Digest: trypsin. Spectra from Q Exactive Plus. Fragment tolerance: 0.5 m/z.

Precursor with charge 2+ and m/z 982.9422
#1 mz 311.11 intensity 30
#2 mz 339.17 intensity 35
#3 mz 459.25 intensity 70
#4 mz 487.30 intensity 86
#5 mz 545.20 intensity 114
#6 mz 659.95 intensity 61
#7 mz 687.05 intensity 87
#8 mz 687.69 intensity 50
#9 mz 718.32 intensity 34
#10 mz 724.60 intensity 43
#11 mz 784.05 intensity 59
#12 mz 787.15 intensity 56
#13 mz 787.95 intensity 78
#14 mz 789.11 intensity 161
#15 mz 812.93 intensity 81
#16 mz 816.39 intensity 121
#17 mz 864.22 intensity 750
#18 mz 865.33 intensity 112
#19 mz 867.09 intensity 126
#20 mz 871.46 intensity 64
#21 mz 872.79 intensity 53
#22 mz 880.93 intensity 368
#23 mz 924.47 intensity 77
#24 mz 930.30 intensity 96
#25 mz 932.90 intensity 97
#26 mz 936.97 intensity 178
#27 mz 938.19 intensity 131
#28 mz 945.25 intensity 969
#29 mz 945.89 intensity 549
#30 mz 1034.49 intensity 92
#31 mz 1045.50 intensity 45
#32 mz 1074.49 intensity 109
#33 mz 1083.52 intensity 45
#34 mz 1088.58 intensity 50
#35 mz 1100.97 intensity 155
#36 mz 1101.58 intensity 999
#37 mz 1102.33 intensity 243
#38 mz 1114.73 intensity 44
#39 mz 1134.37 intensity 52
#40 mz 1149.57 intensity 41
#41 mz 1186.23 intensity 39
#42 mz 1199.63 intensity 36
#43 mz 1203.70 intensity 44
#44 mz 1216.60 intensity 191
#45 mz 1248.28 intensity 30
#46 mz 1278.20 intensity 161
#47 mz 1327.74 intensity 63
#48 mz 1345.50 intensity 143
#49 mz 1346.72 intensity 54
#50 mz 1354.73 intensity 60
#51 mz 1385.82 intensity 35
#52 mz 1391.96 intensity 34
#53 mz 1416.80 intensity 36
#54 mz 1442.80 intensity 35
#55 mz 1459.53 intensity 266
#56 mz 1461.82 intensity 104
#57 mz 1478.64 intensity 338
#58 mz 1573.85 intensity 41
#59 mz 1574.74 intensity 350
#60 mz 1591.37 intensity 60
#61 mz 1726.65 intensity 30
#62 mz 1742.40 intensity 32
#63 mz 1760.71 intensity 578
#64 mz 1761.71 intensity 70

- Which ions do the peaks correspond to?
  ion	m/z
b10	1101.58
y7	864.22
b15	1760.71
b14	1574.74
y13	1478.64
b13	1459.53
b11	1216.60
y11	1278.20
b12	1345.50
b7	816.39
y7+i	865.33
y9	1034.49
b6	687.05
b4	487.30
b15+i	1761.71
a4	459.25
b12-18	1327.74
b10-18	1083.52
y10	1149.57
b13-17	1442.80

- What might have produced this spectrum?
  {"YPIISIEDGLDENDWEG": "secure, 99%"}

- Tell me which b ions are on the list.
  b4, b6, b7, b10, b11, b12, b13, b14 and b15.

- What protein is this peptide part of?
  Enolase (eno, P37869), residues 281 to 297.